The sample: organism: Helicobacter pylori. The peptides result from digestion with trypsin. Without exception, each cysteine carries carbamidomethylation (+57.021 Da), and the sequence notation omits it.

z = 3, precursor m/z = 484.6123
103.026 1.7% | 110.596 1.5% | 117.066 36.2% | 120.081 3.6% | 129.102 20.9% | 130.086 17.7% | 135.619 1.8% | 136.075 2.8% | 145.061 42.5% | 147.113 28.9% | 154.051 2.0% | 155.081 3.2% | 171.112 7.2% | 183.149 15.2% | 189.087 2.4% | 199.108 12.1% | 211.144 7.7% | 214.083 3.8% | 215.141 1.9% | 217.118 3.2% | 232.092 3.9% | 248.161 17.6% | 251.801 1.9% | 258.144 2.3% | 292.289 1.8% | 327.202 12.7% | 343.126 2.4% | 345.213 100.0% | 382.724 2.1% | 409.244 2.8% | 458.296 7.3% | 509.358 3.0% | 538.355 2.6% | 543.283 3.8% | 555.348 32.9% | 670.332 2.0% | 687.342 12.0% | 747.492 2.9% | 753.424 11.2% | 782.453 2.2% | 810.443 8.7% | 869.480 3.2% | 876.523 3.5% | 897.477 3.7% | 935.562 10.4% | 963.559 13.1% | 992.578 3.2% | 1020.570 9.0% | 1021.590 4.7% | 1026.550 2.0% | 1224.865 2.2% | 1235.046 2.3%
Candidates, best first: {"SGSEIRGPIPLPTK": "99%"}
Elemental formula: C64H110N18O20; Calculated monoisotopic mass: 1450.8144 Da; Bond coverage: 8 of 13; Order taken from the database: S1-G2, E4-G7, P8-I9
Assignments: 117.066 [a2] | 129.102 [y1-18] | 130.086 [y1-17] | 145.061 [b2] | 147.113 [y1] | 155.081 [internal GP] | 171.112 [internal PT-28] | 183.149 [internal PI-28] | 199.108 [internal PT] | 211.144 [internal PI] | 214.083 [b3-18] | 232.092 [b3] | 248.161 [y2] | 327.202 [y3-18] | 343.126 [b4-18] | 345.213 [y3] | 409.244 [internal PLPT] | 458.296 [y4] | 555.348 [y5] | 687.342 [b7] | 869.480 [a9] | 897.477 [b9]